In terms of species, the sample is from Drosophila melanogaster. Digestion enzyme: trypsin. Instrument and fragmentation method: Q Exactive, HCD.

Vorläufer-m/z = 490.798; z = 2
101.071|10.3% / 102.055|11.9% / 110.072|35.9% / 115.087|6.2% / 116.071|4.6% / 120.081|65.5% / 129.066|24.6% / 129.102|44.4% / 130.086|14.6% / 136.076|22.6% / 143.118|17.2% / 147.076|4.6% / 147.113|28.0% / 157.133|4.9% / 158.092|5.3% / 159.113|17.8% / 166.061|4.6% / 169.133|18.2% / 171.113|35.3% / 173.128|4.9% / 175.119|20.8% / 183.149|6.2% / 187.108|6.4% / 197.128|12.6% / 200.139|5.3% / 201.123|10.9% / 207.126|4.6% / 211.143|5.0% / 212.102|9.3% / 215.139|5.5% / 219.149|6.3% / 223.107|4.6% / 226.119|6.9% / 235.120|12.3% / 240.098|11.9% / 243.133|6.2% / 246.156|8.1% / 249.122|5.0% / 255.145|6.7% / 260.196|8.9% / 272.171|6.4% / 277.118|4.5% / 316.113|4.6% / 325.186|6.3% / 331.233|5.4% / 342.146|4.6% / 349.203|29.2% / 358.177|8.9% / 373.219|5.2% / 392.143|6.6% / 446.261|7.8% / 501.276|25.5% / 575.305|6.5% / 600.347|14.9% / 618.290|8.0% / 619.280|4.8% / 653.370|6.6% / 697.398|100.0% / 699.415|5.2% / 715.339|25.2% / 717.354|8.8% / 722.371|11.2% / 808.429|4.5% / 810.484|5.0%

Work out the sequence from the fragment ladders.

Taking the precursor at m/z 490.798 with its charge of 2+, we get a neutral mass of 979.581 Da.

Reading the y ions from the C-terminus, with water plus a proton (19.018) as the start:
y1 175.119: +156.101 = R
y2 272.171: +97.052 = P
y3 373.219: +101.048 = T
y4 501.276: +128.057 = Q
y5 600.347: +99.071 = V
y6 697.398: +97.051 = P
y7 810.484: +113.086 = L/I
Subtracting the last y ion from MH+: 170.10 = a gap that could be A + V, or G + L/I

So far the sequence reads <170.10>LPVQTPR, with masses in place of the unread parts. I and L are not distinguished.

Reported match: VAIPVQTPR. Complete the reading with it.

VA weighs 170.106, for the gap of 170.10.
Total: 979.581 Da calculated, 979.581 Da from the precursor.

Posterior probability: 99%
Ions assigned: y1 = 175.119 | y2 = 272.171 | y3 = 373.219 | y4 = 501.276 | y5 = 600.347 | y6 = 697.398 | y6^2+ = 349.203 | y7 = 810.484 | b2 = 171.113 | y1-NH3 = 158.092 | y2-NH3 = 255.145 | a2 = 143.118 | int PVQ = 325.186 | Q immonium = 101.071